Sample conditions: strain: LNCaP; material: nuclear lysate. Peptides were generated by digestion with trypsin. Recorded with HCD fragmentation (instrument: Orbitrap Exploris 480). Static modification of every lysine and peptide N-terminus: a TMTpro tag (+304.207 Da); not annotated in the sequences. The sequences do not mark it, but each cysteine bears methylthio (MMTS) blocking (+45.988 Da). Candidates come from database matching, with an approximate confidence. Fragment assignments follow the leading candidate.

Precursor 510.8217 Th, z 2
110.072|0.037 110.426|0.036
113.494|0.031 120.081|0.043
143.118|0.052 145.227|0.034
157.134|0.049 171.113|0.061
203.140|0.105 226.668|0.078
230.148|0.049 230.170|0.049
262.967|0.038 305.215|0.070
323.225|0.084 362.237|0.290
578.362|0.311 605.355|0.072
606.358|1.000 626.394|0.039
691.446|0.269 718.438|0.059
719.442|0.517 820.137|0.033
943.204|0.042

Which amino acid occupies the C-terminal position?
Leucine or isoleucine (L/I).

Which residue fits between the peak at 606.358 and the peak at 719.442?
The difference is 113.084, which corresponds to leucine or isoleucine (L/I), residue mass 113.084.

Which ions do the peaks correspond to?
* 203.140 = y2+
* 362.237 = b1+
* 606.358 = b3+
* 719.442 = b4+
* 578.362 = a3+
* 691.446 = a4+
* 143.118 = int(VA-CO)
* 171.113 = int(VA)
* 120.081 = F immonium
* 305.215 = intact tag

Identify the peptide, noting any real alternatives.
GPFLVAL (confidence 0.85)

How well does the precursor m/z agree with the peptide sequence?
By calculation the m/z is 510.8243, which means an error of -5.1 ppm.

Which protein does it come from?
PDZ and LIM domain protein 5 (PDLIM5, Q96HC4), residues 429 to 435.